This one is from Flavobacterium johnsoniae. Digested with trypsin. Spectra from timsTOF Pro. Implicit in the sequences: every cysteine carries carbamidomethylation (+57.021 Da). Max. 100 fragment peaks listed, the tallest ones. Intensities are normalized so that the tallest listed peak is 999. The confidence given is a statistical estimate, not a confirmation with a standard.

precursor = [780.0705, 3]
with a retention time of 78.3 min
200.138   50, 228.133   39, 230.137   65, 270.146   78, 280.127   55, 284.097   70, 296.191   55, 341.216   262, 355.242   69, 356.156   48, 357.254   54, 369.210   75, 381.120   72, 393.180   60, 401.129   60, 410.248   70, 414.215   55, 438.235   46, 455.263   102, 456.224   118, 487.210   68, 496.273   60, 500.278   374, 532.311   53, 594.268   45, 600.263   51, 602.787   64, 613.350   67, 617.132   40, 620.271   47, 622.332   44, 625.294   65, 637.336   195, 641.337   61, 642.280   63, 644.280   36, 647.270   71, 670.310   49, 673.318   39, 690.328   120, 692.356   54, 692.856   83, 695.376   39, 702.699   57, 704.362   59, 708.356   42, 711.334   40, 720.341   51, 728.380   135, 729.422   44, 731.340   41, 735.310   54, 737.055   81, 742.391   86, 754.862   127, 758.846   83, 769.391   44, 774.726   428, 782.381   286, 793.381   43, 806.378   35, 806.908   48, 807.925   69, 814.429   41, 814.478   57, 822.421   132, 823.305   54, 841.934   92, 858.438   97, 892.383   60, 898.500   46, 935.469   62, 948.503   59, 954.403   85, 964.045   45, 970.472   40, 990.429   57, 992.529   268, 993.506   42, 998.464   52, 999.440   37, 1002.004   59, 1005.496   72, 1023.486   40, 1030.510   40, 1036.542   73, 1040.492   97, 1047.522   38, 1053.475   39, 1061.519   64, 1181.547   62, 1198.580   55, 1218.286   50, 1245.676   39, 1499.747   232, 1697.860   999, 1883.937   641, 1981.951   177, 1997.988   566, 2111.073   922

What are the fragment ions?
500.278 → y(4)
637.336 → y(5) +H
822.421 → y(7) +AN
992.529 → y(9) +GL
692.356 → y(12)++ +DYL
1697.860 → y(15) +SLN
1883.937 → y(16) +W
1997.988 → y(17) +N
2111.073 → y(18) +L
704.362 → y(18)+++
228.133 → b(2) +NI
341.216 → b(3) +L
455.263 → b(4) +N
641.337 → b(5) +W
728.380 → b(6) +S
1047.522 → y(18)-NH3++
438.235 → b(4)-NH3
711.334 → b(6)-NH3
1499.747 → b(13)-NH3
200.138 → a(2)
613.350 → a(5)
414.215 → LNW internal
692.856 → y(12)++ isotope

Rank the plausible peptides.
NILNWSLNDYLGLANHPEVR
Assignment confidence: high
Close rivals: -